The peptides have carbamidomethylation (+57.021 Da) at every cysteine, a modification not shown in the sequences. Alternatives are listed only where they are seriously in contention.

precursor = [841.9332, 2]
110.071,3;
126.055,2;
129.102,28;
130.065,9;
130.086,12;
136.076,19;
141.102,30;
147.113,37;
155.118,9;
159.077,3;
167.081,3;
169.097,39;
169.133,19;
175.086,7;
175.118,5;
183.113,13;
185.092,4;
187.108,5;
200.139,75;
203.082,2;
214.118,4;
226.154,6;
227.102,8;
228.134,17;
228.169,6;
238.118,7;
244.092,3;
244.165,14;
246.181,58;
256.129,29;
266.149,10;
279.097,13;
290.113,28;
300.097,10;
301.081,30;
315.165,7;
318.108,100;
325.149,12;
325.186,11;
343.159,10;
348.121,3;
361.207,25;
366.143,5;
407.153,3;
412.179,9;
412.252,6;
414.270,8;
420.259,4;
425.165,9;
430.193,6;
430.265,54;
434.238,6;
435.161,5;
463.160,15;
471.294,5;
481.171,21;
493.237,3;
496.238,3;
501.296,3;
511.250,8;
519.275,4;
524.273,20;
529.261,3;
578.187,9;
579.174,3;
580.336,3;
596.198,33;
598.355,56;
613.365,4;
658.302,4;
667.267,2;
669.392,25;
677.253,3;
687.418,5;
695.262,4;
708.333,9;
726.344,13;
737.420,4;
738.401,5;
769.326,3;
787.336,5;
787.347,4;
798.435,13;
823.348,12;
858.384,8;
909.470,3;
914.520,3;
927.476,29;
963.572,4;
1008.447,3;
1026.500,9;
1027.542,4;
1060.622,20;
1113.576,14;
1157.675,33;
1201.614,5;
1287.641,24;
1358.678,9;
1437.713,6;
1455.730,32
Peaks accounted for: y1 147.11, y2 246.18, y6 598.36, y7 669.39, y8 798.44, y9 927.48, y11 1113.58, y13 1287.64, y14 1358.68, y15 1455.73, b2 228.13, b3 325.19, y1-H2O 129.10, y1-NH3 130.09, y2-H2O 228.17, y9-H2O 909.47, a2 200.14, PAS-H2O internal 238.12, PAS internal 256.13, APP internal 266.15, PASS internal 343.16, PASSS internal 430.19, PASSSV internal 529.26
Assignment: NLPASSSVEEASAPPVK [98%]
Modifications: none
Formula: C72H119N19O27
Calculated monoisotopic mass: 1681.8523 Da
Explained intensity: 38%
Cleavages seen: 10 of 16
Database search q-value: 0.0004
Source protein: SFRICE_022037 (SFRICE_022037, A0A2H1VA64)
Residues: 158-174
Neutral mass: 1681.852 Da
Order not shown by the fragments: N1-L2, S7-V8, S12-P15

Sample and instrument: Species listed for the study: Spodoptera frugiperda and Trichoplusia ni. Experimental condition: strain: Sf21; material: cells; extract: tryptic peptides, high pH reversed-phase prefractionated; method: MaxQuant Andromeda peak list, HCD FTMS. The digestion used trypsin. Multiply charged fragments may be listed at their singly charged m/z, since the data were charge-deconvoluted.